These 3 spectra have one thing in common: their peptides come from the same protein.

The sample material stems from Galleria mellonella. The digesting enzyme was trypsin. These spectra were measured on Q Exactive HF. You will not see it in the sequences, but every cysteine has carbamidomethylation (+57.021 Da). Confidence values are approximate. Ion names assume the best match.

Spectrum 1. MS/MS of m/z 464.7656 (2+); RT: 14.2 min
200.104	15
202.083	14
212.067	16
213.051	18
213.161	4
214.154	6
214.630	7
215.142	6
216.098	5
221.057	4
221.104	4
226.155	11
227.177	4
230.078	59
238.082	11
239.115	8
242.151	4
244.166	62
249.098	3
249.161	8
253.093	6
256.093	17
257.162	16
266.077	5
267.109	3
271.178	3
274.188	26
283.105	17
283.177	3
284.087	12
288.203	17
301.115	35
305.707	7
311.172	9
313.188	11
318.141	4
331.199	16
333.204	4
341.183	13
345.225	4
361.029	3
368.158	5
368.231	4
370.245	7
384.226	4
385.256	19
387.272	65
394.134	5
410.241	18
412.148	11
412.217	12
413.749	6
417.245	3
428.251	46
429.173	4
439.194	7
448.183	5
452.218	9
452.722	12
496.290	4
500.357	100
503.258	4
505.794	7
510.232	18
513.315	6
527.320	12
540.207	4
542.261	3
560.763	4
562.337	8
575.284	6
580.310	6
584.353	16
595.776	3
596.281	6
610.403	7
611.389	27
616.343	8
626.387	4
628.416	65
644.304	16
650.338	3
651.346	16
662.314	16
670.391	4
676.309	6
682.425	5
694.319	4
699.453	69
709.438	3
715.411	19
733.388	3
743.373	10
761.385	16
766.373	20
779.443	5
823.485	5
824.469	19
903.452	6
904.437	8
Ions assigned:
* 274.188 = y2 +VR
* 387.272 = y3 +I
* 500.357 = y4 +I
* 628.416 = y5 +Q
* 699.453 = y6 +A
* 230.078 = b2 +DN
* 301.115 = b3 +A
* 429.173 = b4 +Q
* 542.261 = b5 +I
* 257.162 = y2-17
* 370.245 = y3-17
* 611.389 = y5-17
* 682.425 = y6-17
* 212.067 = b2-18
* 213.051 = b2-17
* 283.105 = b3-18
* 284.087 = b3-17
* 412.148 = b4-17
* 202.083 = a2
* 200.104 = int. AQ
* 213.161 = int. IV
* 214.154 = int. QI-28
* 227.177 = int. II
* 242.151 = int. QI
* 313.188 = int. AQI
Potential peptides:
1) DNAQIIVR (very strong, 99%)
Looks chimeric with: VVASEHDAYELR, charge 3, m/z 463.57; its peaks: y2 288.203, y3 417.245, y4 580.310, y5 651.346, y6 766.373

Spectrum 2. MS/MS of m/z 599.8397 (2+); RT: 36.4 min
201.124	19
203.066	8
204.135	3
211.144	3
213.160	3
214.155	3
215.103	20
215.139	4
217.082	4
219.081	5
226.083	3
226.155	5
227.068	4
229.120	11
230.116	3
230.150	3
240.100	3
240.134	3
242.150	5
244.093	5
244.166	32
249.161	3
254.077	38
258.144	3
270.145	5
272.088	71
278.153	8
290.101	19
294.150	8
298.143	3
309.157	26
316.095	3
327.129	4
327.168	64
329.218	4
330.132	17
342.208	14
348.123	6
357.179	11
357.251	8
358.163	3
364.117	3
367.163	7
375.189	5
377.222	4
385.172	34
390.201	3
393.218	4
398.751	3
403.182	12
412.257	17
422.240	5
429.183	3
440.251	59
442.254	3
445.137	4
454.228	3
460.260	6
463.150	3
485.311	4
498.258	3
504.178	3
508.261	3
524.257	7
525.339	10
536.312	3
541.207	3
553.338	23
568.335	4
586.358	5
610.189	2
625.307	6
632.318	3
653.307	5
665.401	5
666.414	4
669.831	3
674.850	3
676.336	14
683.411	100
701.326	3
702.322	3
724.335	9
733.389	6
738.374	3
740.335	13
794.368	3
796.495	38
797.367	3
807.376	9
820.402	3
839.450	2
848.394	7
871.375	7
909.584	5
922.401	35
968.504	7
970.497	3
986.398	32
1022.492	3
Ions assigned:
* 244.166 = y2 +PK
* 357.251 = y3 +I
* 485.311 = y4 +Q
* 586.358 = y5 +T
* 683.411 = y6 +P
* 342.208 = y6^2+
* 796.495 = y7 +L
* 398.751 = y7^2+
* 909.584 = y8 +I
* 203.066 = b2 +DS
* 290.101 = b3 +S
* 403.182 = b4 +I
* 226.155 = y2-18
* 665.401 = y6-18
* 272.088 = b3-18
* 385.172 = b4-18
* 498.258 = b5-18
* 375.189 = a4
* 309.157 = int. PTQ-18
* 327.168 = int. PTQ
* 440.251 = int. LPTQ
Potential peptides:
1) DSSILPTQIPK (very strong, 99%)
Looks chimeric with: DVDM(+15.99)SEMVMK, charge 2, m/z 600.75; its peaks: b2 215.103, y2 278.153, b3 330.132, y3 377.222, y4 508.261, y6 724.335, y7 871.375, y8 986.398

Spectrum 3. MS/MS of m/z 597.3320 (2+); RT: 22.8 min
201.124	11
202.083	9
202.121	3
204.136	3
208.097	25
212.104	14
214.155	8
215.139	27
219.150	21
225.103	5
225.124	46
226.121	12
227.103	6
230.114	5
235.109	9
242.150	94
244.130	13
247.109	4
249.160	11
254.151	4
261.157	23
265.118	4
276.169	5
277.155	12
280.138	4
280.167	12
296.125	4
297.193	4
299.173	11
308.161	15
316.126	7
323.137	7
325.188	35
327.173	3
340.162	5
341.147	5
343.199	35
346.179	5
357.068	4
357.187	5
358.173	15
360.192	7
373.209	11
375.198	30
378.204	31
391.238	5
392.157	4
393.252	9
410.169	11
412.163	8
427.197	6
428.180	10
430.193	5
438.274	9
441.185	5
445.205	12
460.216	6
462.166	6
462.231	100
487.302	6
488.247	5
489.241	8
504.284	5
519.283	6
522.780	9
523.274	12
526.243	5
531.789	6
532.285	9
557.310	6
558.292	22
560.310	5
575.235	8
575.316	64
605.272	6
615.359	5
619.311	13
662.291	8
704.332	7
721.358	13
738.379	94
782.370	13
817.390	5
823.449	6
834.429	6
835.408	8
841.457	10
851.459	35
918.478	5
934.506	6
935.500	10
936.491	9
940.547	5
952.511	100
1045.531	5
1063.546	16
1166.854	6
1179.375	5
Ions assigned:
* 261.157 = y2 +NK
* 375.198 = y3 +N
* 462.231 = y4 +S
* 575.316 = y5 +L
* 738.379 = y6 +Y
* 851.459 = y7 +L
* 952.511 = y8 +T
* 242.150 = b2 +LQ
* 343.199 = b3 +T
* 244.130 = y2-17
* 357.187 = y3-18
* 358.173 = y3-17
* 445.205 = y4-17
* 557.310 = y5-18
* 558.292 = y5-17
* 721.358 = y6-17
* 834.429 = y7-17
* 934.506 = y8-18
* 1063.546 = y9-17
* 531.789 = y9-18^2+
* 225.124 = b2-17
* 325.188 = b3-18
* 438.274 = b4-18
* 214.155 = a2
* 201.124 = int. LS
* 202.083 = int. SN
* 202.121 = int. QT-28
* 212.104 = int. QT-18
* 215.139 = int. TL
* 230.114 = int. QT
* 249.160 = int. LY-28
* 277.155 = int. LY
* 316.126 = int. SNN
* 360.192 = int. TLY-18
* 378.204 = int. TLY
Potential peptides:
1) LQTLYLSNNK (very strong, 99%)

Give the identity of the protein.
LOW QUALITY PROTEIN: protein artichoke-like (LOC113512725, A0A6J1WF46).

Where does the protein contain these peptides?
DSSILPTQIPK (110-120), LQTLYLSNNK (248-257), DNAQIIVR (975-982).

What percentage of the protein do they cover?
Coverage by residue: 29 of 1047 (3%).